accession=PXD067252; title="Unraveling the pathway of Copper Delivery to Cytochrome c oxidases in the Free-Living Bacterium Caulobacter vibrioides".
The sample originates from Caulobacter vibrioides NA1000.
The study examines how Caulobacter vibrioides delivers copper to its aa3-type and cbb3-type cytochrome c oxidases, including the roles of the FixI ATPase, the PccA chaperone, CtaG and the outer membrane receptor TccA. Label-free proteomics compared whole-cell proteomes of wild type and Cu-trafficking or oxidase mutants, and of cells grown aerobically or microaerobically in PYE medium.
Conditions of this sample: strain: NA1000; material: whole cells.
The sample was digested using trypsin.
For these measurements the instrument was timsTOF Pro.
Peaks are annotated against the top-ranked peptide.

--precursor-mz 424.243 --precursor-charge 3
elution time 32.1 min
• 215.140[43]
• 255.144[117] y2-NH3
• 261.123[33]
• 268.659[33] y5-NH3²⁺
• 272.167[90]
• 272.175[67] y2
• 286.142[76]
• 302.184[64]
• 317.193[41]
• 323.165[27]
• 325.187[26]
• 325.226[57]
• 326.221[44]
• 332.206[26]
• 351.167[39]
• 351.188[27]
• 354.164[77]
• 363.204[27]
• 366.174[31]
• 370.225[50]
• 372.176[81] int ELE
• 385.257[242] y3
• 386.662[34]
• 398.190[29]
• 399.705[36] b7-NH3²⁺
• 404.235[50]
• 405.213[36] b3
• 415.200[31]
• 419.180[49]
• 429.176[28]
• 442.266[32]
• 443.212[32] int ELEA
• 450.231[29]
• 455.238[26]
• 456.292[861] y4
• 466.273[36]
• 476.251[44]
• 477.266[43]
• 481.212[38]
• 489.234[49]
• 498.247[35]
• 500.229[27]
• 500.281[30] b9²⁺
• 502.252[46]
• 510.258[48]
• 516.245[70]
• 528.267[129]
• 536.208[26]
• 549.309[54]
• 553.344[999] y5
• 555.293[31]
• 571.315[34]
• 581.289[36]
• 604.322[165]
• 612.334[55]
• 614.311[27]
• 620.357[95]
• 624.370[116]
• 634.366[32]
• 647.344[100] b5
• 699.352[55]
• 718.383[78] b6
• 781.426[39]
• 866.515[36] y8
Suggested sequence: FKELEAPALPR (0.99)
PTMs: none
Formula: C59H95N15O16
Calculated mass: 1269.7081 Da
Matched intensity: 53%
Bond coverage: 6 of 10
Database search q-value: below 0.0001
Species: Caulobacter vibrioides
Order not shown by the fragments: F1-E3, L4-E5, P10-R11